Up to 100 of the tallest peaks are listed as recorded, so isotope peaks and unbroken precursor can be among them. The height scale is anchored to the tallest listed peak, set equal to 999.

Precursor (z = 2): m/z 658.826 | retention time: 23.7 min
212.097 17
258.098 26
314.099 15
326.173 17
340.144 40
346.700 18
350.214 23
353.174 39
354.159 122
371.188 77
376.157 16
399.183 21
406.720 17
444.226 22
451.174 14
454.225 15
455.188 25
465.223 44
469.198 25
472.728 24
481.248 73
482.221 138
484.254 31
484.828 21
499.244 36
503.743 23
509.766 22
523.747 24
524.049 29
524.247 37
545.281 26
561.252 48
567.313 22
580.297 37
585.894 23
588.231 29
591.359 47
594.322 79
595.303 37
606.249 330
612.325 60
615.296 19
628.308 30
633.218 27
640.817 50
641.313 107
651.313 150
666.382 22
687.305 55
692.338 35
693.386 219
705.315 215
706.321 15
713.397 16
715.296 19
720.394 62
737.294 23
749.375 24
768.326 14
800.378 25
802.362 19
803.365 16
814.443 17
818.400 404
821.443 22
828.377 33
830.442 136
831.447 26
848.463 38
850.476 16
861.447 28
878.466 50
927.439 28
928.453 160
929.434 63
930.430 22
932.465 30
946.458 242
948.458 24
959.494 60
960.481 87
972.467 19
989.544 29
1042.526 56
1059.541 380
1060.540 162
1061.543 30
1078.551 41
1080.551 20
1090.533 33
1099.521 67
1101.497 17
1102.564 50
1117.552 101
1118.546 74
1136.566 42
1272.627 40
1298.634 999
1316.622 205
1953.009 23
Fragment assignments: 340.144 [y3] | 469.198 [y4] | 606.249 [y5] | 705.315 [y6] | 353.174 [y6++] | 818.400 [y7] | 946.458 [y8] | 1059.541 [y9] | 258.098 [b2] | 371.188 [b3] | 499.244 [b4] | 612.325 [b5] | 848.463 [b7] | 1078.551 [b9] | 451.174 [y4-H2O] | 588.231 [y5-H2O] | 687.305 [y6-H2O] | 800.378 [y7-H2O] | 928.453 [y8-H2O] | 929.434 [y8-NH3] | 465.223 [y8-NH3++] | 1042.526 [y9-NH3] | 354.159 [b3-NH3] | 481.248 [b4-H2O] | 482.221 [b4-NH3] | 594.322 [b5-H2O] | 595.303 [b5-NH3] | 693.386 [b6-H2O] | 830.442 [b7-H2O] | 959.494 [b8-H2O] | 960.481 [b8-NH3] | 1117.552 [b10-H2O] | 350.214 [internal-IVH] | 706.321 [y6 iso1] | 831.447 [b7-H2O iso1] | 930.430 [y8-NH3 iso1] | 1060.540 [y9 iso1] | 1061.543 [y9 iso2] | 1118.546 [b10-H2O iso1]
Leading candidate: QELQIVHETGY (very strong)
Mods: none
Formula: C58H89N15O20
Theoretical neutral mass: 1315.6408 Da
Bond coverage: 8 of 10
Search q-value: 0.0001
From protein: Krueppel-like factor 6 (KLF6, Q99612)
Protein's organism: Homo sapiens
Observed mass: 1315.637 Da
Stretches of unproven order: Q1-E2, G10-Y11

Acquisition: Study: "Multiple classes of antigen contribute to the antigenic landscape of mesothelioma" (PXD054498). The sample originates from Homo sapiens. Recorded for this sample: material: pleural effusion cells; clinical group: epithelioid malignant pleural mesothelioma; extract: HLA class I peptides (W6/32 immunoprecipitation). Protease digestion: not performed. Measurements were performed with Bruker Daltonics timsTOF series as the instrument.